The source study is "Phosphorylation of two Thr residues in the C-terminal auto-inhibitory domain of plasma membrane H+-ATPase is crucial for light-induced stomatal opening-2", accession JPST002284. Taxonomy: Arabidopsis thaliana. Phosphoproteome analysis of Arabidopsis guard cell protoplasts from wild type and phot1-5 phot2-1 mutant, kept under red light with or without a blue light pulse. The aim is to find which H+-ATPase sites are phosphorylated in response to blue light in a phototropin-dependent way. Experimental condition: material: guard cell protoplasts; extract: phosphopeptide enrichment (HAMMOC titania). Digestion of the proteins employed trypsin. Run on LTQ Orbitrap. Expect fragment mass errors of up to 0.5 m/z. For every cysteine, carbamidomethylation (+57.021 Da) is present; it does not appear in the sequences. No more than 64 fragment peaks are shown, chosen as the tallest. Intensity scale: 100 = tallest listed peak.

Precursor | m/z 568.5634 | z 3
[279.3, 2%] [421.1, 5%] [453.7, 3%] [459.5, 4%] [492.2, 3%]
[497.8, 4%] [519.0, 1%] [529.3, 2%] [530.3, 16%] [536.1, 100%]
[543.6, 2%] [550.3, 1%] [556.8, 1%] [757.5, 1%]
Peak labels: 279.3 = y4^2 | 421.1 = y11-H3PO4^3 | 453.7 = y11^3 | 459.5 = y12-H3PO4^3 | 492.2 = y12^3 | 497.8 = y13-H3PO4^3 | 536.1 = precursor-H3PO4^3
Peptide matches: {"DDDSRGNGYS[Phospho]PERR": "low", "DDDS[Phospho]RGNGYSPERR": "very low"}
Precursor neutral mass: 1702.668 Da